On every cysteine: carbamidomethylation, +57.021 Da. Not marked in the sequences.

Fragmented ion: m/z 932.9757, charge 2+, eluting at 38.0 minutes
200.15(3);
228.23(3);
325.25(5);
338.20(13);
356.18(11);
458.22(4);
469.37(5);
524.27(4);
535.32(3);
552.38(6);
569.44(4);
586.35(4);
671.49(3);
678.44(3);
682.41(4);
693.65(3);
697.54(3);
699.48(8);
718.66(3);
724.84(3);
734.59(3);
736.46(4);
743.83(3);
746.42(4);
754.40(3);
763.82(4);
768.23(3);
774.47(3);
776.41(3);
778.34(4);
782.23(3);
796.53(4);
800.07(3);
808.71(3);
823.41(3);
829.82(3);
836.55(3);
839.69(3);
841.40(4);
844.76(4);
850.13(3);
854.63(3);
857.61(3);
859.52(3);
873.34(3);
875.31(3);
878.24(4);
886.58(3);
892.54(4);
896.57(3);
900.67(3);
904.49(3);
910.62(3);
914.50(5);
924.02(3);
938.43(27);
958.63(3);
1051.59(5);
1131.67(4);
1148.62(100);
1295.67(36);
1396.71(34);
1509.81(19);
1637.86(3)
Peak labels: {"y4": 524.27, "y6 +TE": 754.40, "y7 +S": 841.40, "y8 +P": 938.43, "y9 +I": 1051.59, "y10 +P": 1148.62, "y11 +F": 1295.67, "y12 +T": 1396.71, "y13 +L": 1509.81, "y14 +Q": 1637.86, "b2 +NL": 228.23, "b3 +Q": 356.18, "b4 +L": 469.37, "y6-H2O": 736.46, "y7-H2O": 823.41, "y10-NH3": 1131.67, "b5-H2O": 552.38, "b6-H2O": 699.48, "b7-H2O": 796.53, "b8-NH3": 910.62, "a2": 200.15, "y2 or b3-H2O": 338.20, "prec-H2O++": 924.02}
Candidate sequences: {"NLQLTFPIPSTEADYR": "very strong, 99%"}
Monoisotopic mass: 1863.9367 Da; Mass error: +0.1 ppm; Matched intensity: 69%; Bonds covered: 10 of 15

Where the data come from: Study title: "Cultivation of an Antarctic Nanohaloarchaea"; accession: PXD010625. The digestion used trypsin. The peptides were measured on Orbitrap Fusion Lumos. Fragment masses are of low resolution, good to about 0.5 m/z.